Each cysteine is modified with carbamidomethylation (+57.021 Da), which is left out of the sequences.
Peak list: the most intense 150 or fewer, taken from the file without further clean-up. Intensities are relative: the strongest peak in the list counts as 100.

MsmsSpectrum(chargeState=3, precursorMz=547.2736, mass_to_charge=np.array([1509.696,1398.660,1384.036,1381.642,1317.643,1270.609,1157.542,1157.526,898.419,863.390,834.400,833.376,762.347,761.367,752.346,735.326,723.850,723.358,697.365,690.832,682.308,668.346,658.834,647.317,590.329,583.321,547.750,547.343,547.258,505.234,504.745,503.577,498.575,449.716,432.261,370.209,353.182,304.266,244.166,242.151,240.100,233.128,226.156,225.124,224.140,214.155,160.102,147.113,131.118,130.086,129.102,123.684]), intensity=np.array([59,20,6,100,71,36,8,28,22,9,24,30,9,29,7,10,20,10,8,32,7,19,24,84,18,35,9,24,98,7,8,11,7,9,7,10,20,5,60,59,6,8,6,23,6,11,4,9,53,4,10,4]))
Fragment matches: 147.113 y1; 647.317 y6; 761.367 y7; 898.419 y8; 449.716 y8²⁺; 1157.526 y10; 1270.609 y11; 1398.660 y12; 242.151 b2; 370.209 b3; 129.102 y1-H2O; 130.086 y1-NH3; 583.321 y6-CH4SO; 697.365 y7-CH4SO; 505.234 y9-NH3²⁺; 1381.642 y12-NH3; 1509.696 y13-NH3; 224.140 b2-H2O; 225.124 b2-NH3; 353.182 b3-NH3; 214.155 a2
Possible peptides:
1. LQQLMQHNPQM[Oxidation]GAK | 99%
PTMs: oxidation on M11 | Elemental formula: C68H114N22O21S2 | Precursor mass error: +1.2 ppm | Cleavages seen: 7 of 13 | Organism: Trichoplusia ni | Measured neutral mass: 1638.799 Da | Order not shown by the fragments: L1-Q2, M5-Q6, P9-A13

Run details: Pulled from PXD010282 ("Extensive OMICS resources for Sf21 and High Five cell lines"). The study covers Spodoptera frugiperda and Trichoplusia ni. Sample conditions: strain: High Five; material: cells; extract: tryptic peptides, high pH reversed-phase prefractionated; method: MaxQuant Andromeda peak list, HCD FTMS. Protein cleavage by trypsin. Multiply charged fragments may be listed at their singly charged m/z, since the data were charge-deconvoluted.